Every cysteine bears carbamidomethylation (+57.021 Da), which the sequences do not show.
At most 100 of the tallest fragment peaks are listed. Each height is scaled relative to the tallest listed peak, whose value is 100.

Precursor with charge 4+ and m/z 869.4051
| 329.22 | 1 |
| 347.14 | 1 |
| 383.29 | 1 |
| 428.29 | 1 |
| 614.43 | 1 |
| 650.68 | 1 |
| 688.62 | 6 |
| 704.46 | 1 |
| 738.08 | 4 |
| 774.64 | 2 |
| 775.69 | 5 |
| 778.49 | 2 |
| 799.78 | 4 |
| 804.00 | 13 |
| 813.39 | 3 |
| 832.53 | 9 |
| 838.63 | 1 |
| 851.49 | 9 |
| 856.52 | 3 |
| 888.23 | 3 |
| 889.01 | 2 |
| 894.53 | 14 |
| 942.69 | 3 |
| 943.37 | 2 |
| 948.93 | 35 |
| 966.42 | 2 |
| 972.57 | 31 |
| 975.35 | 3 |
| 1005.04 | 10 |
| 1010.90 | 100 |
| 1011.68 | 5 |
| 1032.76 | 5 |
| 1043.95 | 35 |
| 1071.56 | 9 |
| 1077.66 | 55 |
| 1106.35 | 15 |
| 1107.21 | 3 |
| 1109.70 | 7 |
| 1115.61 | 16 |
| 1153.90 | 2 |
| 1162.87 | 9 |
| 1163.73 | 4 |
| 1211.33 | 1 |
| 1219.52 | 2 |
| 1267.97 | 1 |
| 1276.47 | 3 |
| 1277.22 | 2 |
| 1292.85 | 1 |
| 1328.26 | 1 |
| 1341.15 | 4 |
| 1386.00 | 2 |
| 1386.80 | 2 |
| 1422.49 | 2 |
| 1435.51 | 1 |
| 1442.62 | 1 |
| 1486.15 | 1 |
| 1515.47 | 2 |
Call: MNTVDAYENLLFDCLKGDATNFTHWEELK, secure, 99%
PTMs: only the fixed ones
Mass error: +0.1 ppm
Matched intensity: 63%
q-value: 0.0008
Protein match: Glucose-6-phosphate 1-dehydrogenase (zwf, A0A0H3KGM7)
Position in protein: 417-445
Species: Staphylococcus aureus
Measured neutral mass: 3473.591 Da
Order taken from the database: N2-T3, Y7-E8, C14-K16, G17-H24, W25-K29
Marked peaks: 1010.90 y25 3+, 948.93 y23 3+, 1043.95 y26 3+, 972.57 y24 3+, 1115.61 y28 3+, 1106.35 y18 2+, 894.53 y22 3+ or y15 2+, 851.49 y21 3+, 1162.87 y19 2+, 775.69 y19 3+, 1032.76 y17 2+, 975.35 y16 2+, 1276.47 y21 2+, 813.39 y20 3+, 1386.00 b24 2+, 774.64 y13 2+, 1515.47 y25 2+, 1422.49 y23 2+, 347.14 b3

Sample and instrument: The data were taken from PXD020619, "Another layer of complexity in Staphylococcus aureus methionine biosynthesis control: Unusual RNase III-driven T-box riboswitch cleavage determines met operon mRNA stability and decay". Taxon: Staphylococcus aureus subsp. aureus str. Newman. The sample: strain: Newman; material: cells; medium: chemically defined medium without methionine; treatment: methionine addition after methionine deprivation; dose: 10 mM methionine. Digestion of the proteins employed trypsin. Low-resolution MS/MS; allow 0.5 m/z on fragment masses.